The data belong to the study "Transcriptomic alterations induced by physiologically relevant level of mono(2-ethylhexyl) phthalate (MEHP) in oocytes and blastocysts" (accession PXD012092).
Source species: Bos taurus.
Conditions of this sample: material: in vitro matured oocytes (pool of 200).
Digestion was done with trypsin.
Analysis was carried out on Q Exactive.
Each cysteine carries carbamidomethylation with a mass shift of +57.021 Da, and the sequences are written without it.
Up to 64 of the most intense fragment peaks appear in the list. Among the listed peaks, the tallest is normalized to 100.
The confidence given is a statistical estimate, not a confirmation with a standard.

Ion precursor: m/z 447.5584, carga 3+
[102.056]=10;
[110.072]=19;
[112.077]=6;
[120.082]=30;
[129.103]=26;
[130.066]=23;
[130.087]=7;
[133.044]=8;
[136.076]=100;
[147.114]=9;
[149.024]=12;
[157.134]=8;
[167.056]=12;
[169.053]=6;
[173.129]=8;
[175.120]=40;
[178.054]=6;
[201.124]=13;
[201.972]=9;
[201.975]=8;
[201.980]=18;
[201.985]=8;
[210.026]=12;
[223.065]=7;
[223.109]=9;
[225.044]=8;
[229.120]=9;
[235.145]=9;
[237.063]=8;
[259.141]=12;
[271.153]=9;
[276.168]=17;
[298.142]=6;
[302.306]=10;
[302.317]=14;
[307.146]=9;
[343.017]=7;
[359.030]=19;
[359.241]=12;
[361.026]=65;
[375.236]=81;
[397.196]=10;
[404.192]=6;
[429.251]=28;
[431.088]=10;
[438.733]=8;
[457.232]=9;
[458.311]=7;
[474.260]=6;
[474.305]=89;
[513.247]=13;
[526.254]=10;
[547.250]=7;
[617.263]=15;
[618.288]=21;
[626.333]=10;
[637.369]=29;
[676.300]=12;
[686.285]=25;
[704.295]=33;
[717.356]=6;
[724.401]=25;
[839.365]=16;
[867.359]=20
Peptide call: RNWCSYVVTR
P(correct): 99%
Mods: only the fixed ones
Elemental formula: C58H89N19O16S
Mass error: +5.8 ppm
Matched intensity: 51%
Cleavages seen: 8 of 9
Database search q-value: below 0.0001
Species: Bos taurus
Precursor neutral mass: 1339.653 Da
Order not fixed by the main ion series: R1-N2
Fragment matches:
mz,ion
133.04,imm C(cam)
136.08,imm Y
173.13,VT-CO internal
175.12,y1
201.12,VT internal
229.12,b3^2
259.14,y2-NH3
271.15,b2
276.17,y2
375.24,y3
457.23,b3
474.31,y4
617.26,b4
637.37,y5
676.30,a5
686.29,b5-H2O
704.30,b5
724.40,y6
839.37,a6
867.36,b6